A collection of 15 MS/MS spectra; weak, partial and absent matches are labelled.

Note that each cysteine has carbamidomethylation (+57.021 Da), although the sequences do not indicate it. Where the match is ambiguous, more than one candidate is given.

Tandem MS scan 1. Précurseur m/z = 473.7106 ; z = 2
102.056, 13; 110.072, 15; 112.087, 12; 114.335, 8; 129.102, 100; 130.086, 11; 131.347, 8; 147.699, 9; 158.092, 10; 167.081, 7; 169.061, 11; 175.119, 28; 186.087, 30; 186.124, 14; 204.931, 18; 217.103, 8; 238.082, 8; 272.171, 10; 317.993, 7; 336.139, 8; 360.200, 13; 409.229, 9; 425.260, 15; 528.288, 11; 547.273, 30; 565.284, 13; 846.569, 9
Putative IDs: unassigned
Precursor neutral mass: 945.407 Da

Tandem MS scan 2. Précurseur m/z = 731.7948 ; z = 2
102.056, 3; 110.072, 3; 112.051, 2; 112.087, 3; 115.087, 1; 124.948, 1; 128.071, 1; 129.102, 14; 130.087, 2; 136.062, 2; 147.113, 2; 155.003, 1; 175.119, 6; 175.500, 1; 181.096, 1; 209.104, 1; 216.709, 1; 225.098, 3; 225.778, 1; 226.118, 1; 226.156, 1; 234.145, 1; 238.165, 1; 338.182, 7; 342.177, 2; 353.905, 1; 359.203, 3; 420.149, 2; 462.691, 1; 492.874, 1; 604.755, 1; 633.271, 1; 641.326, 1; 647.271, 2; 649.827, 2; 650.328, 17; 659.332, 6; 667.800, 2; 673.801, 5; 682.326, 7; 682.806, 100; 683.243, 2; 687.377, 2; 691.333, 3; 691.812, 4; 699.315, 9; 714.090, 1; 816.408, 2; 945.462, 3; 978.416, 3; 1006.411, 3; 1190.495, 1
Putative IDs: no reliable match
Precursor neutral mass: 1461.575 Da

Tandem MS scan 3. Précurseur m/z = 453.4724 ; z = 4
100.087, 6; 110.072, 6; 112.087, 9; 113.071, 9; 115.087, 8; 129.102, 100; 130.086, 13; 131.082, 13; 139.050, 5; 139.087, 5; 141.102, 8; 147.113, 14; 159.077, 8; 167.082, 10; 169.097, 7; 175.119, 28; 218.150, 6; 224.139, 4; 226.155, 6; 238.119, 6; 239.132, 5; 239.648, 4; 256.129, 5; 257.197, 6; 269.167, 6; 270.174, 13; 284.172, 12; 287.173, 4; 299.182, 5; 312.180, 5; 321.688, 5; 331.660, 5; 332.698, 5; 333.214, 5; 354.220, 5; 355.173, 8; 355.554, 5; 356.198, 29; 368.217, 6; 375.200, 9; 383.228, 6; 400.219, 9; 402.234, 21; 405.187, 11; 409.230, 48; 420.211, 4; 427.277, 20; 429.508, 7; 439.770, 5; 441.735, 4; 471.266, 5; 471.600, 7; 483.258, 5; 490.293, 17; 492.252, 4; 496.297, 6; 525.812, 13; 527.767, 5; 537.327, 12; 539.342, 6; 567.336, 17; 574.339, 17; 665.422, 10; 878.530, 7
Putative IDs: not identified
Precursor neutral mass: 1809.860 Da

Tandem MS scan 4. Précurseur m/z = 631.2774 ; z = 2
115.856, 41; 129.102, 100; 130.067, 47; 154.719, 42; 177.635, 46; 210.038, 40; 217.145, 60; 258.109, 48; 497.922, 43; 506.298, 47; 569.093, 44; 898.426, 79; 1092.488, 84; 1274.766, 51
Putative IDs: no confident match
Precursor neutral mass: 1260.540 Da

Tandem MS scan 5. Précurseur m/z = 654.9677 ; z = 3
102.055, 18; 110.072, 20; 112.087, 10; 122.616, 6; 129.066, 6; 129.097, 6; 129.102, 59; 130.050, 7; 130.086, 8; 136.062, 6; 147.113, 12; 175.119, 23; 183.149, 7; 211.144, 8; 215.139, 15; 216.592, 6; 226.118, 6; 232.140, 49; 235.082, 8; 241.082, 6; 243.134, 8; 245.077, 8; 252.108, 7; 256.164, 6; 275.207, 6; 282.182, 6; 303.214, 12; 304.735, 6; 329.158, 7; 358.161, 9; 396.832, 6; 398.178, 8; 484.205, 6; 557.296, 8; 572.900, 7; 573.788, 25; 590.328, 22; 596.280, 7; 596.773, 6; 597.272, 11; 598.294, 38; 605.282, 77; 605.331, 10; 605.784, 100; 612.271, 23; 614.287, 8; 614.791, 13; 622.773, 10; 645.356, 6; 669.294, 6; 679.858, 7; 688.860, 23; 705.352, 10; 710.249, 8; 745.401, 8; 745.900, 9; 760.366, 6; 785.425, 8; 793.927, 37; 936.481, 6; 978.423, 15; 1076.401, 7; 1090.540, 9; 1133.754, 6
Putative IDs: not identified
Precursor neutral mass: 1961.881 Da

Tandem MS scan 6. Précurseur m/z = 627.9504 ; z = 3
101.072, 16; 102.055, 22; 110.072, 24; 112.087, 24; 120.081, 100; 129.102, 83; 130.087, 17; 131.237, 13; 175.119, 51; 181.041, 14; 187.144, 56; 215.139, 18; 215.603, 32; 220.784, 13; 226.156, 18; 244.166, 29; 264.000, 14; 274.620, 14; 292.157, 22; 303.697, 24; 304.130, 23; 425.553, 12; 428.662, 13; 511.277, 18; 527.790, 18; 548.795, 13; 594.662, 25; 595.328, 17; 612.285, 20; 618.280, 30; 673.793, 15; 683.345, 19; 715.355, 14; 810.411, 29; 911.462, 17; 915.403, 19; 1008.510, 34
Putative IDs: no confident match
Precursor neutral mass: 1880.829 Da

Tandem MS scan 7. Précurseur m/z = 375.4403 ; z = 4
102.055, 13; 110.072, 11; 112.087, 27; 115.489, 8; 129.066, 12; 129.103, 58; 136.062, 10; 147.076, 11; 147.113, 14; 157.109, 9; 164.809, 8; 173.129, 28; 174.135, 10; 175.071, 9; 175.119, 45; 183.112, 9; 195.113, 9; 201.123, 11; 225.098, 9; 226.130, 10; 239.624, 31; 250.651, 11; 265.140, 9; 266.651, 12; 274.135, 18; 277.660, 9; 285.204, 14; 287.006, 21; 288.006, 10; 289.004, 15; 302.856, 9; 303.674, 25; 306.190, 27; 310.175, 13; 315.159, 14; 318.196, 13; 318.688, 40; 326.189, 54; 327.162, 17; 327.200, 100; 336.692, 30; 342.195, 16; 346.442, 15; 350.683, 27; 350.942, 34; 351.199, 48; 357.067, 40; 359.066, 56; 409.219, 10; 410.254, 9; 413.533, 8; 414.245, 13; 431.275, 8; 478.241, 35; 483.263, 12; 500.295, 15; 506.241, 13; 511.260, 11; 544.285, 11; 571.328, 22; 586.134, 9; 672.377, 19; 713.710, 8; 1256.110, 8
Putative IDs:
1. RKEDSLTAS[Phospho]QRK, very strong
Chemical formula: C57H104N21O24P | Calculated monoisotopic mass: 1497.7301 Da | Species: Homo sapiens | Precursor neutral mass: 1497.732 Da
Labelled peaks:
m/z 129.103: y1-18
m/z 351.199: precursor-98^4+i
m/z 350.942: precursor-98^4
m/z 336.692: y6-98^2
m/z 112.087: Imm-R-17
m/z 571.328: y5-98
m/z 672.377: y6-98
m/z 500.295: y4-98
m/z 147.113: y1
m/z 285.204: b2
m/z 102.055: Imm-E
m/z 414.245: b3
m/z 250.651: y4-98^2
m/z 511.260: b4-18
m/z 265.140: b4^2
m/z 431.275: y3

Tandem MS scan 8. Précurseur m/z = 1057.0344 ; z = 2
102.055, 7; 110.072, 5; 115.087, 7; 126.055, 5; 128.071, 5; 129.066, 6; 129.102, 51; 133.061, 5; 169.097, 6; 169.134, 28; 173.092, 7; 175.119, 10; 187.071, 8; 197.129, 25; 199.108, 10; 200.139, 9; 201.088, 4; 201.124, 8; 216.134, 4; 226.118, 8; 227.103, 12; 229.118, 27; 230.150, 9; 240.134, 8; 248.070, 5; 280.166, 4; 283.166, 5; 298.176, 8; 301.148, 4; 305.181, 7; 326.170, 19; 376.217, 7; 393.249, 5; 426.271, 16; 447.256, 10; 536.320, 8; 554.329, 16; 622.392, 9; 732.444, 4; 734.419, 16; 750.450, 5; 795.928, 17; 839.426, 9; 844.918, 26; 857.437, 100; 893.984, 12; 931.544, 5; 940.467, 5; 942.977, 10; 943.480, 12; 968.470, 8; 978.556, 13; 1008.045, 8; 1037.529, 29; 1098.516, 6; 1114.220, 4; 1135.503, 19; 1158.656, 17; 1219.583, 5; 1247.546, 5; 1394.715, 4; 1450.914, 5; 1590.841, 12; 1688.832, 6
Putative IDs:
1. VEPVPVTKQPT[Phospho]PPSEAAASK, very strong
Chemical formula: C90H150N23O33P | Calculated monoisotopic mass: 2112.0504 Da | Species: Homo sapiens | Precursor neutral mass: 2112.054 Da
Labelled peaks:
m/z 857.437: y9
m/z 129.102: y1-18
m/z 1037.529: y11-98
m/z 169.134: PV-28 internal
m/z 229.118: b2
m/z 844.918: y16^2
m/z 197.129: PV internal
m/z 1135.503: y11
m/z 326.170: b3
m/z 1158.656: b11-98
m/z 795.928: y16-98^2
m/z 426.271: PVTK internal
m/z 554.329: PVTKQ internal
m/z 978.556: b9
m/z 1590.841: y16-98
m/z 943.480: y18^2+i
m/z 227.103: EP internal
m/z 893.984: y18-98^2
m/z 199.108: EP-28 internal
m/z 447.256: y5
m/z 942.977: y18^2
m/z 230.150: TK internal
m/z 839.426: y9-18
m/z 622.392: PVPVTK internal
m/z 226.118: QP internal
m/z 201.124: a2
m/z 298.176: a3
m/z 1008.045: precursor-98^2
m/z 102.055: Imm-E
m/z 305.181: y3
m/z 173.092: EA-28 internal
m/z 376.217: y4
m/z 1688.832: y16
m/z 393.249: PVPV internal
m/z 940.467: b18^2
m/z 216.134: y2-18
m/z 301.148: AAAS internal
m/z 1394.715: y14-98
m/z 201.088: EA internal

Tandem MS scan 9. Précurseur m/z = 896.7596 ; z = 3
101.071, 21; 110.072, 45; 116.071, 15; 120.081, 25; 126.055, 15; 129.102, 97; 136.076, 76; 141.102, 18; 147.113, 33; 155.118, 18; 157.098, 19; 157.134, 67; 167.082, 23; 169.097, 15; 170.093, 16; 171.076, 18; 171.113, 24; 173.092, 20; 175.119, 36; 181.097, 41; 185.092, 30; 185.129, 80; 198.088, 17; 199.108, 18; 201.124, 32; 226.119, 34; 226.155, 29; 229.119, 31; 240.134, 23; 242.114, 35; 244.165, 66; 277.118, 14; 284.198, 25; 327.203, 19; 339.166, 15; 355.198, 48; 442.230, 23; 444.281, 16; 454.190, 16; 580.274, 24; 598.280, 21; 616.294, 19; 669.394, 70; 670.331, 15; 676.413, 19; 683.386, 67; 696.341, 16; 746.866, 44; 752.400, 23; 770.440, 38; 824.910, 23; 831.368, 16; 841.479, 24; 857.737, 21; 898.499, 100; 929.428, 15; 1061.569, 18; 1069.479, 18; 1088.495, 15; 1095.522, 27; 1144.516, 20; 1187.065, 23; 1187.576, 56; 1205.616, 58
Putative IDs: no reliable match
Precursor neutral mass: 2687.257 Da

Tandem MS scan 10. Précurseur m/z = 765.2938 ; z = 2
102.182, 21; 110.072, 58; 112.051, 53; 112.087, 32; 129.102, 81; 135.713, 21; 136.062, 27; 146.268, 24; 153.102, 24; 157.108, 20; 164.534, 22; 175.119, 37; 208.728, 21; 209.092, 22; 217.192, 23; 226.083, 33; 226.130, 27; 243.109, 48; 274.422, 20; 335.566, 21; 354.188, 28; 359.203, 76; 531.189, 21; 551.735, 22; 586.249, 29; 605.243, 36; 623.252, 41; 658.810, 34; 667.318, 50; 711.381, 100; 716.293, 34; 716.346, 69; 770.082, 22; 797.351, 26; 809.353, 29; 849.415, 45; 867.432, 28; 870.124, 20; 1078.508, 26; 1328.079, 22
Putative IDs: none found
Precursor neutral mass: 1528.573 Da

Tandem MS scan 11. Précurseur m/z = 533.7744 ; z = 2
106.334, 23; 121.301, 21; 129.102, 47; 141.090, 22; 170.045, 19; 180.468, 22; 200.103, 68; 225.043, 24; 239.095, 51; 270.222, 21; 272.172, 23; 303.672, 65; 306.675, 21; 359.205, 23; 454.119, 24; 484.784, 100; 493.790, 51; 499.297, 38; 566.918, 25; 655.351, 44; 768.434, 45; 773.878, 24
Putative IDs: unknown
Precursor neutral mass: 1065.534 Da

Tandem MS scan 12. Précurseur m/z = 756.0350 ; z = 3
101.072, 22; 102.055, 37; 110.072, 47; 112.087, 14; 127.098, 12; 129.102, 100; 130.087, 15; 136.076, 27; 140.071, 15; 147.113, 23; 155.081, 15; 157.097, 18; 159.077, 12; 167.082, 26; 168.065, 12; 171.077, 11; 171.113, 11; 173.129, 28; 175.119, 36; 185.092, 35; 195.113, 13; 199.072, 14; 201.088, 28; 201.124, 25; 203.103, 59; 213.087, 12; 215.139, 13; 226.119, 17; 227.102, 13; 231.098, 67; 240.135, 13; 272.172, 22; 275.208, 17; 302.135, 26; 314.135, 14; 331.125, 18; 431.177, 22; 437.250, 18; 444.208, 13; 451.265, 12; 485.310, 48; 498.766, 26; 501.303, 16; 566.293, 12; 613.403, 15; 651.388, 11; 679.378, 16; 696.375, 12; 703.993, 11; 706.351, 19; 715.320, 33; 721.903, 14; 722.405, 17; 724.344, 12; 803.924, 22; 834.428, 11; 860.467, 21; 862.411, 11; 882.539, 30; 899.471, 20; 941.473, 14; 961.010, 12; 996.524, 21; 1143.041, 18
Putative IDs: no peptide assigned
Precursor neutral mass: 2265.083 Da

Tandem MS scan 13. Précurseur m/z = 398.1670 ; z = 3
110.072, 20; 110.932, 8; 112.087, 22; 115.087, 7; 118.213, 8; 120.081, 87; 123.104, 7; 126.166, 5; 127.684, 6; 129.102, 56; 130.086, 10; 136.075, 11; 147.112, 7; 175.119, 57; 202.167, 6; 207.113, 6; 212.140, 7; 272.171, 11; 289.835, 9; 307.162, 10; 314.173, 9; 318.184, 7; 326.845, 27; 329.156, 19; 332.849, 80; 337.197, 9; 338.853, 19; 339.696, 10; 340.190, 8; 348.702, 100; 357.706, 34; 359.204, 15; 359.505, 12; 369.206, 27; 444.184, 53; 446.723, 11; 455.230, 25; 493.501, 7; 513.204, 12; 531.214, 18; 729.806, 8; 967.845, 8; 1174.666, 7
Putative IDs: not identified
Precursor neutral mass: 1191.479 Da

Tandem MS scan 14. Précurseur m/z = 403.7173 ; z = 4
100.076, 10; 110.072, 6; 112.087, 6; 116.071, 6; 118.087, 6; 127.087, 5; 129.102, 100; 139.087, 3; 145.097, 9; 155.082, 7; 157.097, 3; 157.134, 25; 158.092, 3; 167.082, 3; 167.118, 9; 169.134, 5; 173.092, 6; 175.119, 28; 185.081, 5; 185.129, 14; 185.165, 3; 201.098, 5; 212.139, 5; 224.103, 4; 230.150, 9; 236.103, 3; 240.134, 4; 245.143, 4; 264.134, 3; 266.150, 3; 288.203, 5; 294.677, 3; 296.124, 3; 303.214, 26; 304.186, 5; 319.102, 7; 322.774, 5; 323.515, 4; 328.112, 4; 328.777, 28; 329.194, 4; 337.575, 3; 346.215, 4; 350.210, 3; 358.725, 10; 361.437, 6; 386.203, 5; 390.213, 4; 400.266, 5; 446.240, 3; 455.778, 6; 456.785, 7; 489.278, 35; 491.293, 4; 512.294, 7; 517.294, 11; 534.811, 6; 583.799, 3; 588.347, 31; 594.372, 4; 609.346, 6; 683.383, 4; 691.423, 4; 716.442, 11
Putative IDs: unassigned
Precursor neutral mass: 1610.840 Da

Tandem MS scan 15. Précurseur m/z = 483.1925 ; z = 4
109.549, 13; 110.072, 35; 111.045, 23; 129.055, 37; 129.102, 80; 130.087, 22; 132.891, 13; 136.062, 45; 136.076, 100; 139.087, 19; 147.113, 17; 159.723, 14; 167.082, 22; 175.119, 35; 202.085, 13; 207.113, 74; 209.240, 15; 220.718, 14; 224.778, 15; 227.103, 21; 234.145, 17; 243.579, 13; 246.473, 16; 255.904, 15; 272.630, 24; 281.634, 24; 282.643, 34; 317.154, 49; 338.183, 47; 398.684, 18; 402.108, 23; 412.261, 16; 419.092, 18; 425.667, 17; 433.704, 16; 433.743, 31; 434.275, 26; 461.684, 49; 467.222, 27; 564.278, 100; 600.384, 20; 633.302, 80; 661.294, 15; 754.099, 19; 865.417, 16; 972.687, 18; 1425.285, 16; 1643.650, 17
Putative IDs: not identified
Precursor neutral mass: 1928.741 Da

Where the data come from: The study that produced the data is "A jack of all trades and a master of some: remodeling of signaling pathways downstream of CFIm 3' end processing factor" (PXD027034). Species: Homo sapiens. Instrument for these spectra: Q Exactive HF.